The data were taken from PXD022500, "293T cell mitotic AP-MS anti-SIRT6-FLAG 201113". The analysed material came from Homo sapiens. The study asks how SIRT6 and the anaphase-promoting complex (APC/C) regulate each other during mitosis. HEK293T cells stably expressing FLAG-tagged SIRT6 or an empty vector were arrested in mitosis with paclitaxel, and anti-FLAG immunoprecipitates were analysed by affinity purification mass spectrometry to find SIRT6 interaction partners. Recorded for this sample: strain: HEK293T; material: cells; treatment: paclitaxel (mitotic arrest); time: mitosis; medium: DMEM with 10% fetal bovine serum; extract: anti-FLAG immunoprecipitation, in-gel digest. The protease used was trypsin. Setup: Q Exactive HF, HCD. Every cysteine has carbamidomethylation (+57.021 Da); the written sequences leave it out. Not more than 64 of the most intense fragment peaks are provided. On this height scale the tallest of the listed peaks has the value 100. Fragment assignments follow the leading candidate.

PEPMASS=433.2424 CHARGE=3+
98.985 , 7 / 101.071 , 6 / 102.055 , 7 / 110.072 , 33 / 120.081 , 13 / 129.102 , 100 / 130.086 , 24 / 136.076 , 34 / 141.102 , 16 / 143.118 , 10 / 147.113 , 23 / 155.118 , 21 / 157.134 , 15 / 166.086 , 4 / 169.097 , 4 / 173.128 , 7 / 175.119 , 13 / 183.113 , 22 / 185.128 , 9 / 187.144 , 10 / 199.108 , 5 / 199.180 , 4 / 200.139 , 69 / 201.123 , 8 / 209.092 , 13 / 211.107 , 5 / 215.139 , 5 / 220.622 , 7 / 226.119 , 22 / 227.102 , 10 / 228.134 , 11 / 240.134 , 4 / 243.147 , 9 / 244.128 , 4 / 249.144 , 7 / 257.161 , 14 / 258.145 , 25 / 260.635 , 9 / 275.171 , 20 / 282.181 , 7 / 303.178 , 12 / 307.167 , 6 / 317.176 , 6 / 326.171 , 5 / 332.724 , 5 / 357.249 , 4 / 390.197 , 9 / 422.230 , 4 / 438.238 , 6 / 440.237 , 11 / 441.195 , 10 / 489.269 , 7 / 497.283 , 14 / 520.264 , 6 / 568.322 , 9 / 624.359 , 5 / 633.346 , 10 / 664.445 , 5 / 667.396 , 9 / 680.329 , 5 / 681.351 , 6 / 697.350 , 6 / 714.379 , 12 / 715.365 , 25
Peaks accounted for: y1 (147.11); y2 (275.17); y3 (390.20); y4 (489.27); y6 (715.37); y7^2 (422.23); b2 (228.13); y1-H2O (129.10); y1-NH3 (130.09); y2-H2O (257.16); y2-NH3 (258.15); y6-H2O (697.35); b2-NH3 (211.11); b4-NH3 (438.24); a2 (200.14); PEV internal (326.17); PEVN[Deamidated] internal (441.20); Imm-Q (101.07); Imm-E (102.06)
Match: NILNKPEVN[Deamidated]QK
How sure: firm
PTMs: deamidation on N9
Elemental formula: C56H96N16O19
Precursor error: +1.2 ppm
Share of listed intensity explained: 45%
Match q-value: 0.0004
Protein match: Kinesin-like protein KIF11 (KIF11, P52732)
Protein positions: 358-368
Protein's organism: Homo sapiens
Residues the ladder does not order: N1-I2, L3-N4, P6-E7